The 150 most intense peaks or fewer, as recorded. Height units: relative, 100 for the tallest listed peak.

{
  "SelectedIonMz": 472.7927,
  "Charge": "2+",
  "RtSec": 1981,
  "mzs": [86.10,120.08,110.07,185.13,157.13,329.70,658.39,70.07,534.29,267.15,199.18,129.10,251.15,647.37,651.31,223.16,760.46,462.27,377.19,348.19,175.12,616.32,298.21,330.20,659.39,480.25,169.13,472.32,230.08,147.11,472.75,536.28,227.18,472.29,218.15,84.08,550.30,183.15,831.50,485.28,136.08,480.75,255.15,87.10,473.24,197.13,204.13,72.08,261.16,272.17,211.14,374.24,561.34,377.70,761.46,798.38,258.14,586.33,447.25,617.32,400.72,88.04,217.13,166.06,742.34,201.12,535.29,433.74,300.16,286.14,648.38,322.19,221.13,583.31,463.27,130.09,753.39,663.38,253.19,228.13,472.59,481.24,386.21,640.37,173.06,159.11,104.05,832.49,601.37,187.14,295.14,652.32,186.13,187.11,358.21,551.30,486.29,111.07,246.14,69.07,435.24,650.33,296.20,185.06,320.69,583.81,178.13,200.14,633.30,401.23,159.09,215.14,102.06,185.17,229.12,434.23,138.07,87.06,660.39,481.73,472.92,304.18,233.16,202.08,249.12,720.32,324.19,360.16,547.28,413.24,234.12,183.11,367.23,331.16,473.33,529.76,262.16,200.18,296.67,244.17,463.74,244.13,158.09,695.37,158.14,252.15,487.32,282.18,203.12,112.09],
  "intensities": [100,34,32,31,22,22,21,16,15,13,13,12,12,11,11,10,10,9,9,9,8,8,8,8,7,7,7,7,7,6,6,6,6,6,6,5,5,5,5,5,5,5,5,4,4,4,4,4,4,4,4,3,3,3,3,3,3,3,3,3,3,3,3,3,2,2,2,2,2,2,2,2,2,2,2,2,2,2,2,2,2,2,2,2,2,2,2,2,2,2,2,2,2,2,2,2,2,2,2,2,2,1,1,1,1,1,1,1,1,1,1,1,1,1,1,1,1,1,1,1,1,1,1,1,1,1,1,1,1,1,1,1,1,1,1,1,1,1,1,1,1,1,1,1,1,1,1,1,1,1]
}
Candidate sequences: {"IALLSVSNK": 0.99}
Formula: C42H77N11O13
Precursor mass error: +0.7 ppm
Explained intensity: 36%
Protein: Bifunctional purine biosynthesis protein ATIC (PSYICH_LOCUS1701, A0A9P0CFK2)
Residues: 8-16
Annotation:
72.08,immonium V
84.08,immonium K-NH3
86.10,immonium L/I
87.06,immonium N
87.10,immonium L/I M+1
129.10,y1-H2O
130.09,y1-NH3
147.11,y1
157.13,a2
158.14,a2 M+1
185.13,b2
244.13,y2-NH3
261.16,y2
298.21,b3
324.19,y6 2+
331.16,y3-NH3
348.19,y3
447.25,y4
534.29,y5
535.29,y5 M+1
647.37,y6
648.38,y6 M+1
760.46,y7
761.46,y7 M+1
831.50,y8
832.49,y8 M+1
Likely also present: HLALDIHMVNPR/3 at m/z 472.59, with y1 175.12, b2 251.15, y2 272.17, b3 322.19, y3 386.21, y4 485.28, b5 550.30, y5 616.32, b6 663.38, y6 753.39

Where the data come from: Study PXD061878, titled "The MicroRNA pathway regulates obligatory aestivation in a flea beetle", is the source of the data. The sample originates from Psylliodes chrysocephalus. Digestion enzyme: trypsin. The measurements used Q Exactive as the mass spectrometer and HCD for fragmentation.